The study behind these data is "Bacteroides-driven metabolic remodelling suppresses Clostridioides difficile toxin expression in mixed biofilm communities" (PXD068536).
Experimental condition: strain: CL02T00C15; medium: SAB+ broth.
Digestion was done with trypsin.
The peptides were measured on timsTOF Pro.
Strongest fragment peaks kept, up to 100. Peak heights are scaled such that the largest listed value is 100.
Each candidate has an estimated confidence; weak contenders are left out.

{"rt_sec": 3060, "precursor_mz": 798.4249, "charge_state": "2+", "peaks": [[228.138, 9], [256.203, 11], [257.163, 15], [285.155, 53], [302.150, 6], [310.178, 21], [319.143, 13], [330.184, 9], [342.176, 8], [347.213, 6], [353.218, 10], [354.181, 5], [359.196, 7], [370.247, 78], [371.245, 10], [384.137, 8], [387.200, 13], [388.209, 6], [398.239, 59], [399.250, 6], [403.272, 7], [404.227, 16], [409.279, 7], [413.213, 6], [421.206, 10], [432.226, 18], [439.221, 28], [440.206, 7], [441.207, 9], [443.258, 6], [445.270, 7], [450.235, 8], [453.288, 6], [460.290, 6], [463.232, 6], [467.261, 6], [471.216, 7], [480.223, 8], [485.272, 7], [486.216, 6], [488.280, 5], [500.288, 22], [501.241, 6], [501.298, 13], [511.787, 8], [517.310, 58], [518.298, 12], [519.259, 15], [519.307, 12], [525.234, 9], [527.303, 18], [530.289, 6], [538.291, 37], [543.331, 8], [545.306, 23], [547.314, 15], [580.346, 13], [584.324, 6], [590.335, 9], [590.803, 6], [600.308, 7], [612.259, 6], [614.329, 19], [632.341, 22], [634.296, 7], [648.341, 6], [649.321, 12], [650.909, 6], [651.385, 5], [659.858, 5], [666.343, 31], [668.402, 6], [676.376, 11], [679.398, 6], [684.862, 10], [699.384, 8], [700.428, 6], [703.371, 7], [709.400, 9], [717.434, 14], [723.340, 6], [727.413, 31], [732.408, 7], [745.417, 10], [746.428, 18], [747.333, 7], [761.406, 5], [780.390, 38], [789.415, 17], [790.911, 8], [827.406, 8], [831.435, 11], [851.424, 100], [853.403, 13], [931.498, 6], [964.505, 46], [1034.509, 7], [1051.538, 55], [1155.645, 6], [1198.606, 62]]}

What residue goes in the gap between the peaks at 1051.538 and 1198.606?
Taking the difference yields 147.068, in agreement with phenylalanine (F), residue mass 147.068.

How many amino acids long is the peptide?
Number of residues: 15.

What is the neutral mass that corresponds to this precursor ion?
1594.835 Da, i.e. (m/z − 1.00728) × 2.

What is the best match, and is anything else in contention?
GGIGIFSIANQVEYK
Confidence in the match: 0.99

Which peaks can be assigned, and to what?
228.138	b3
285.155	b4
310.178	y2
342.176	int NQV
370.247	a5
398.239	b5
413.213	int ANQV
421.206	y3-18
439.221	y3
471.216	int NQVE
517.310	a6
527.303	b6-18
538.291	y4
545.306	b6
590.803	y10-18^2
614.329	b7-18
632.341	b7
648.341	y5-18
649.321	y5-17
666.343	y5
684.862	y12^2
727.413	b8-18
732.408	y13-18^2
745.417	b8
761.406	y14-17^2
780.390	y6
789.415	p-18^2
851.424	y7
964.505	y8
1034.509	y9-17
1051.538	y9
1198.606	y10

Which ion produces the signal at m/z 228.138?
What appears at m/z 228.138 is b3, namely the first 3 residues (GGI), charge 1+.

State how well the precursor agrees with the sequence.
m/z calculated: 798.4250. Resulting error: -0.2 ppm.

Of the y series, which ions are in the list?
y2, y3, y4, y5, y6, y7, y8, y9, y10 and y12.

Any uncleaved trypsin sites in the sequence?
Zero missed sites.